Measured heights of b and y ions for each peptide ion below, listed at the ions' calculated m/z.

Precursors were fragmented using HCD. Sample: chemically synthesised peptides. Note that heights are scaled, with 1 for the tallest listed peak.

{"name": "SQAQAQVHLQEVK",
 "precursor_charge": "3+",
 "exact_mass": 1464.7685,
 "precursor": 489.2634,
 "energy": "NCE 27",
 "masses": [147.113, 216.098, 246.181, 287.135, 375.224, 377.216, 415.194, 426.751, 490.780, 503.282, 526.298, 546.283, 590.328, 610.805, 614.289, 616.366, 625.846, 660.339, 689.875, 713.358, 753.425, 852.494, 963.501, 980.552, 1051.589],
 "heights": [0.067, 0.404, 0.121, 0.057, 0.020, 0.021, 0.008, 0.024, 0.030, 0.042, 0.239, 0.003, 0.114, 0.006, 0.004, 0.056, 1.000, 0.004, 0.008, 0.002, 0.106, 0.055, 0.008, 0.029, 0.070],
 "assignment": ["y1", "b2", "y2", "b3", "y3", "y6²⁺", "b4", "y7²⁺", "y8²⁺", "y4", "y9²⁺", "b10²⁺", "y10²⁺", "b11²⁺", "b6", "y5", "y11²⁺", "b12²⁺", "y12²⁺", "b7", "y6", "y7", "b9", "y8", "y9"]}

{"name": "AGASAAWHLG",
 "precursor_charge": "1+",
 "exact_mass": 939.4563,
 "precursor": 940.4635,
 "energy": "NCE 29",
 "masses": [189.123, 326.182, 358.172, 429.209, 512.262, 583.299, 615.289, 654.336, 752.347, 812.405, 865.432],
 "heights": [0.026, 1.000, 0.107, 0.231, 0.347, 0.118, 0.229, 0.062, 0.996, 0.051, 0.714],
 "assignment": ["y2", "y3", "b5", "b6", "y4", "y5", "b7", "y6", "b8", "y8", "b9"]}

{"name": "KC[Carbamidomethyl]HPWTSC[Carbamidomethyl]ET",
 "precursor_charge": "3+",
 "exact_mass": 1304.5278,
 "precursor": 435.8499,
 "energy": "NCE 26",
 "masses": [120.066, 249.108, 289.133, 355.166, 405.689, 426.192, 449.205, 523.245, 529.221, 593.742, 709.324, 810.372, 897.404, 1057.434],
 "heights": [1.000, 0.015, 0.060, 0.093, 0.131, 0.570, 0.272, 0.028, 0.409, 0.192, 0.082, 0.042, 0.066, 0.018],
 "assignment": ["y1", "y2", "b2", "b5²⁺", "b6²⁺", "b3", "b7²⁺", "b4", "b8²⁺", "b9²⁺", "b5", "b6", "b7", "b8"]}

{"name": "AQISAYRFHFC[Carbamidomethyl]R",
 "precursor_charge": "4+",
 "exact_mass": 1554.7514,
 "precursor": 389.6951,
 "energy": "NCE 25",
 "masses": [175.119, 200.103, 241.613, 310.142, 313.187, 335.150, 362.508, 383.676, 386.187, 415.198, 452.893, 461.727, 482.218, 543.259, 578.777, 619.277, 622.293, 678.835, 766.345],
 "heights": [0.018, 0.097, 0.011, 0.012, 0.003, 0.027, 0.007, 0.002, 0.041, 0.210, 0.132, 0.026, 0.075, 0.151, 0.308, 0.013, 1.000, 0.016, 0.010],
 "assignment": ["y1", "b2", "y3²⁺", "y4²⁺", "b3", "y2", "y7³⁺", "y5²⁺", "y8³⁺", "y9³⁺", "y10³⁺", "y6²⁺", "y3", "y7²⁺", "y8²⁺", "y4", "y9²⁺", "y10²⁺", "y5"]}

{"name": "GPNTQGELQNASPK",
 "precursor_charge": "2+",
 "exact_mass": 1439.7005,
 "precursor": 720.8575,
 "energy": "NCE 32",
 "masses": [147.113, 155.081, 244.166, 269.124, 331.198, 370.172, 402.235, 498.231, 516.278, 555.252, 644.336, 692.347, 757.420, 797.379, 886.463, 943.484, 1071.543, 1110.517, 1172.591, 1197.549, 1286.634],
 "heights": [0.119, 0.225, 0.563, 0.197, 0.277, 0.213, 0.117, 0.090, 0.196, 0.029, 0.165, 0.061, 0.278, 0.021, 0.138, 1.000, 0.270, 0.017, 0.263, 0.026, 0.122],
 "assignment": ["y1", "b2", "y2", "b3", "y3", "b4", "y4", "b5", "y5", "b6", "y6", "y13²⁺", "y7", "b8", "y8", "y9", "y10", "b11", "y11", "b12", "y12"]}